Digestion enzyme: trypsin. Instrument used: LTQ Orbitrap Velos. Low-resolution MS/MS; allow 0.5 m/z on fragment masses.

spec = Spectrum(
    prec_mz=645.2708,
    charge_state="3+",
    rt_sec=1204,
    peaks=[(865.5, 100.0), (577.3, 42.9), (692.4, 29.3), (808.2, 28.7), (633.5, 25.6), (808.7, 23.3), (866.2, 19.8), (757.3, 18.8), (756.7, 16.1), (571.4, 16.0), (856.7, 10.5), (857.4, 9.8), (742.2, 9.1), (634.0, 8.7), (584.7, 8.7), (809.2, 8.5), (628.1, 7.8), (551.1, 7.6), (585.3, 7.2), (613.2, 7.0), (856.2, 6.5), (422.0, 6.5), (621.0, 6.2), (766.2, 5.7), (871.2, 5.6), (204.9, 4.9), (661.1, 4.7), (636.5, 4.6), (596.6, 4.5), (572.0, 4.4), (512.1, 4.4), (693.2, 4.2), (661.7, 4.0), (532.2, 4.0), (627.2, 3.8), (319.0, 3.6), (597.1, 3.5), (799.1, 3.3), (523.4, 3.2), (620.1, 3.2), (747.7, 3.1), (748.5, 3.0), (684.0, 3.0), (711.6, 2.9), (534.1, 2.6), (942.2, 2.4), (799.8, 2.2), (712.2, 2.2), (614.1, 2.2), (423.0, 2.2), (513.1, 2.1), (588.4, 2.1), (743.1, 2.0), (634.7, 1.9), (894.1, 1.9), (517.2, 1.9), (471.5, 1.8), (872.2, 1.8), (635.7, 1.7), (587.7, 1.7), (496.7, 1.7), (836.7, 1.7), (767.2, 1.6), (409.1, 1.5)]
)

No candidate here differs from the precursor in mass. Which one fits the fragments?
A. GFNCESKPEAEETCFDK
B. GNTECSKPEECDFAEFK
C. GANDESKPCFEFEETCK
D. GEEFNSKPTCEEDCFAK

Answer: A, GFNCESKPEAEETCFDK. Matched b and y ions by option: 24 for A, 5 for B, 4 for C and 6 for D.

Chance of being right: 0.99
Identified fragments: y3 = 409.1; y4 = 512.1; y5 = 613.2; y6 = 742.2; y7 = 871.2; y8 = 942.2; y10(2+) = 584.7; y12(2+) = 692.4; y13(2+) = 756.7; y14(2+) = 808.2; y15(2+) = 865.5; y15(3+) = 577.3; b3 = 319.0; b4 = 422.0; b5 = 551.1; b7 = 766.2; b10(2+) = 532.2; b11(2+) = 596.6; b12(2+) = 661.1; b5-NH3 = 534.1; b6-H2O = 620.1; y15-NH3(2+) or y15-H2O(2+) = 856.7; b4 isotope = 423.0; y5 isotope = 614.1; y6 isotope = 743.1; b7 isotope = 767.2; y7 isotope = 872.2